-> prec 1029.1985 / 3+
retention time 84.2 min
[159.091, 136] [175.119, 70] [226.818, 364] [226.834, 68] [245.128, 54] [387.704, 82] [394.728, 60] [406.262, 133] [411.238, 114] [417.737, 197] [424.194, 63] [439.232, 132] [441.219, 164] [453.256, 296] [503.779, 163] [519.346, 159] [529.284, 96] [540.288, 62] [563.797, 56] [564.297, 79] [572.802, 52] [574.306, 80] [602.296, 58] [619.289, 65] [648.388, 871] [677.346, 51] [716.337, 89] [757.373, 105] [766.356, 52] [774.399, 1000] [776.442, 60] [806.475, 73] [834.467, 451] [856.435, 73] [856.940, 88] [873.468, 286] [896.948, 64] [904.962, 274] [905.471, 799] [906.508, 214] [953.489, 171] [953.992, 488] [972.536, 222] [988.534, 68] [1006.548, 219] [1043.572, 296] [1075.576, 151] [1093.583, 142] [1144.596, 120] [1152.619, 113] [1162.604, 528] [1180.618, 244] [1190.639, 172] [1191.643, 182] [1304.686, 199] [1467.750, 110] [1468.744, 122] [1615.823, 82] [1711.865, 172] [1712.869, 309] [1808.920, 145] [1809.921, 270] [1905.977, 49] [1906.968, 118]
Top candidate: [+304.2071]-TLEWATSSPPPFYNFAVVPHVHER
How sure: 0.99
Modified residues: a TMTpro tag on the N-terminus; Calculated mass: 3084.5782 Da; Mass error: -1.5 ppm; Backbone bonds with an ion: 20 of 23; Observed mass: 3084.574 Da
Marked peaks: {"y6": 774.399, "b3": 648.388, "b8-H2O": 1162.604, "b4": 834.467, "y14 13C": 1712.869, "y9": 1043.572, "y7": 873.468, "y15²⁺": 904.962, "y15 13C": 1809.921, "b8": 1180.618, "y8": 972.536, "b6": 1006.548, "y11": 1304.686, "y10 13C": 1191.643, "y10": 1190.639, "y14": 1711.865, "y16²⁺": 953.489, "y3": 441.219, "b2": 519.346, "b7-H2O": 1075.576, "y15": 1808.920, "b7": 1093.583, "imm W": 159.091, "b1": 406.262, "PPPF internal": 439.232, "y12 13C": 1468.744, "a8": 1152.619, "y12": 1467.750, "y6-NH3": 757.373, "PPPFYN internal": 716.337, "y14²⁺ 13C": 856.940, "y6²⁺": 387.704, "a4": 806.475, "y14²⁺": 856.435, "y1": 175.119, "b6-H2O": 988.534, "PPFYN internal": 619.289, "y3-NH3": 424.194, "y4": 540.288, "PPPFY internal": 602.296, "PF internal": 245.128, "PPFYNF internal": 766.356, "y5": 677.346, "y16": 1905.977}

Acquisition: For digestion, trypsin was used. Analysis was carried out on Orbitrap Fusion Lumos.